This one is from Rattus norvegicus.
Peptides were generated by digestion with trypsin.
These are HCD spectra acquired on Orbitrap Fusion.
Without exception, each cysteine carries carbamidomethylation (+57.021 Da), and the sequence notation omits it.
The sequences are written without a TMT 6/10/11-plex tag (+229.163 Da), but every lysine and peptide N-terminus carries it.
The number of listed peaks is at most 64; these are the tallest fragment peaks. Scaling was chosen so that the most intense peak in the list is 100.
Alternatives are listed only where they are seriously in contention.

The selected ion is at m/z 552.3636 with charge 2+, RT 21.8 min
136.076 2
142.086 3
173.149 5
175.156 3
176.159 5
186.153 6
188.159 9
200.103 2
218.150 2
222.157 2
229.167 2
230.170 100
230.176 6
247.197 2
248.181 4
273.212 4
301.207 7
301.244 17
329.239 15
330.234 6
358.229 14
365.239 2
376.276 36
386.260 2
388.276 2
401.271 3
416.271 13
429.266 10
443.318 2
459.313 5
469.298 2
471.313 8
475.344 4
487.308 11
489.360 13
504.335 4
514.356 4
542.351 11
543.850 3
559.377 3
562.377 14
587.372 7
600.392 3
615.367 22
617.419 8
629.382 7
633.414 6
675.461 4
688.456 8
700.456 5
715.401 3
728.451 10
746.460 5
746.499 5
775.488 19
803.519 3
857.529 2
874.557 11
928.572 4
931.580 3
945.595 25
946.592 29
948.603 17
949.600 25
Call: AGASVLK (prob. 80%); or AGASVIK (prob. 10%)
These differ only by I and L, which have the same mass.
Peaks accounted for (best match): 230.17 whole tag; 273.21 a1; 301.21 b1; 330.23 a2; 358.23 b2; 365.24 y5-NH3^2; 376.28 y1; 401.27 a3; 429.27 b3; 489.36 y2; 543.85 parent-NH3^2; 587.37 a5; 615.37 b5; 675.46 y4; 700.46 a6; 728.45 b6; 746.50 y5; 803.52 y6